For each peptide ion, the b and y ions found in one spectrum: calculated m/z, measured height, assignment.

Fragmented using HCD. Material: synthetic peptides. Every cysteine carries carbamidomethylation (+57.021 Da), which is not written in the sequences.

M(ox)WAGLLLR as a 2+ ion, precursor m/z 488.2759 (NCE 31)
175.119	97 [y1]
288.203	62 [y2]
334.122	198 [b2]
401.287	119 [y3]
405.159	156 [b3]
414.758	4 [y7^2]
462.181	15 [b4]
514.371	44 [y4]
571.393	634 [y5]
642.430	999 [y6]
828.509	193 [y7]

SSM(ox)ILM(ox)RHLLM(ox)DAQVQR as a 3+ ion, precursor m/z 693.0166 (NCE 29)
175.071	186 [b2]
175.119	341 [y1]
303.178	96 [y2]
322.107	452 [b3]
402.246	76 [y3]
435.191	233 [b4]
494.739	515 [b8^2]
530.305	85 [y4]
545.290	117 [y9^2]
548.275	136 [b5]
551.281	456 [b9^2]
601.342	672 [y5]
607.823	499 [b10^2]
681.341	177 [b11^2]
691.870	307 [y11^2]
716.369	465 [y6]
738.854	142 [b12^2]
765.387	680 [y12^2]
774.373	150 [b13^2]
821.929	999 [y13^2]
838.402	185 [b14^2]
851.411	83 [b7]
863.404	628 [y7]
878.471	572 [y14^2]
951.965	90 [b16^2]
951.989	90 [y15^2]
976.488	495 [y8]
988.470	237 [b8]
1089.572	176 [y9]
1101.554	68 [b9]

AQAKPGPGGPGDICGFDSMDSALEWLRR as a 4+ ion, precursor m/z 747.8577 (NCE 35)
175.119	362 [y1]
200.103	579 [b2]
271.140	204 [b3]
315.695	71 [y4^2]
331.220	24 [y2]
382.706	12 [b9^2]
399.235	28 [b4]
436.759	22 [y6^2]
444.304	19 [y3]
472.277	28 [y7^2]
496.288	29 [b5]
515.793	888 [y8^2]
517.257	32 [b12^2]
553.309	62 [b6]
573.307	84 [y9^2]
573.799	48 [b13^2]
630.383	131 [y4]
638.827	78 [y10^2]
682.343	999 [y11^2]
707.383	50 [b8]
739.856	324 [y12^2]
759.426	39 [y5]
761.349	20 [y20^3]
764.405	205 [b9]
812.707	88 [y22^3]
813.391	264 [y13^2]
831.714	29 [y23^3]
841.901	803 [y14^2]
864.065	85 [y24^3]
872.510	21 [y6]
906.764	31 [y25^3]
918.479	29 [b11]
921.917	760 [y15^2]
922.409	747 [b19^2]
978.459	307 [y16^2]
1030.579	141 [y8]
1033.506	218 [b12]
1035.972	83 [y17^2]
1064.483	126 [y18^2]
1113.009	88 [y19^2]
1141.520	38 [y20^2]
1145.606	22 [y9]
1146.590	42 [b13]
1170.031	70 [y21^2]
1218.557	42 [y22^2]
1247.068	28 [y23^2]
1295.594	35 [y24^2]
1363.642	26 [b15]
1363.679	26 [y11]

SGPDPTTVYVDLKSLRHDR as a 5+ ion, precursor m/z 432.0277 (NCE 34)
145.061	204 [b2]
175.119	676 [y1]
242.114	68 [b3]
290.146	41 [y2]
292.157	12 [y4^2]
342.205	143 [y8^3]
348.699	24 [y5^2]
357.140	322 [b4]
380.548	43 [y9^3]
392.215	340 [y6^2]
413.570	76 [y10^3]
427.205	93 [y3]
454.193	65 [b5]
456.262	333 [y7^2]
467.925	115 [y11^3]
500.948	9 [y12^3]
512.804	712 [y8^2]
555.241	21 [b6]
570.318	999 [y9^2]
619.852	665 [y10^2]
656.289	25 [b7]
701.383	804 [y11^2]
750.918	74 [y12^2]
783.422	17 [y6]
801.442	30 [y13^2]
851.965	9 [y14^2]

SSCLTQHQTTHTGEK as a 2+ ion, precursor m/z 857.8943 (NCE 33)
147.113	162 [y1]
276.155	140 [y2]
333.177	715 [y3]
335.102	563 [b3]
434.225	842 [y4]
448.186	188 [b4]
519.752	122 [y9^2]
549.234	224 [b5]
571.283	427 [y5]
634.305	231 [y11^2]
641.286	168 [b11^2]
672.331	209 [y6]
690.847	240 [y12^2]
720.320	218 [b13^2]
770.862	444 [y13^2]
773.379	403 [y7]
784.842	596 [b14^2]
814.351	310 [b7]
901.437	495 [y8]
942.410	188 [b8]
1038.496	999 [y9]
1144.505	190 [b10]
1166.555	278 [y10]
1267.603	483 [y11]